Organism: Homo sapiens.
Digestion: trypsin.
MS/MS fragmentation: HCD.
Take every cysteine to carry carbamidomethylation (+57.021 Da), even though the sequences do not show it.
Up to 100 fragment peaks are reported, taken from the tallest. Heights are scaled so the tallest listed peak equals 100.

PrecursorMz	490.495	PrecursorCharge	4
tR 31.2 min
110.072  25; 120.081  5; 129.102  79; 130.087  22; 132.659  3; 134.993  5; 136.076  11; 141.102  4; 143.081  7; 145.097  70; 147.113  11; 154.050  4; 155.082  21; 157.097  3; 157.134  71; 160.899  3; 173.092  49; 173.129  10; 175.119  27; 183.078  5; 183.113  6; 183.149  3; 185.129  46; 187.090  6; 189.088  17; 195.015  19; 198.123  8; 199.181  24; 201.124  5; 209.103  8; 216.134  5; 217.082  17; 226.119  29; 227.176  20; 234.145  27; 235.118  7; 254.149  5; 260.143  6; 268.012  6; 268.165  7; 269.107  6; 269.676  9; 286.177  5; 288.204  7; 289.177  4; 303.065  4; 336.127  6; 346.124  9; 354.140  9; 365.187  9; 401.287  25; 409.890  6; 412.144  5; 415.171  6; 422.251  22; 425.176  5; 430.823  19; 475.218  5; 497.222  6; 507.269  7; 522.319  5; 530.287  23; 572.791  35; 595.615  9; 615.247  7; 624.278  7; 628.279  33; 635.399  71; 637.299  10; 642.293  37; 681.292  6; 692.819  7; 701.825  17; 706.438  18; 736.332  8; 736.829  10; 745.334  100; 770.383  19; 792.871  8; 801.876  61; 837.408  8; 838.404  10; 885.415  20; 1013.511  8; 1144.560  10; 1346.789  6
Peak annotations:
ion	m/z
y1-H2O	129.10
y1-NH3	130.09
imm Y	136.08
y1	147.11
a2	157.13
b2	185.13
y2-H2O	216.13
y2	234.15
b3-H2O	268.17
b3	286.18
int(SEE)	346.12
y3	365.19
y13+++	497.22
y6-H2O	624.28
y11++	637.30
y6	642.29
y12-H2O++	692.82
y12++	701.83
y13-H2O++	736.33
y13-NH3++	736.83
y13++	745.33
y7	770.38
y14-H2O++	792.87
y14++	801.88
y15++	837.41
y8	885.42
y9	1013.51
y10	1144.56
Best candidate: LATALSEEMKDKGGYMSK - almost certain, 99%
Elemental formula: C83H139N21O29S2
Calculated monoisotopic mass: 1957.9489 Da
Cleavages seen: 14 of 17
Protein match: 1-acylglycerol-3-phosphate O-acyltransferase PNPLA3 (PNPLA3, Q9NST1)
Residues: 324-341
Taxon: Homo sapiens
Neutral mass: 1957.951 Da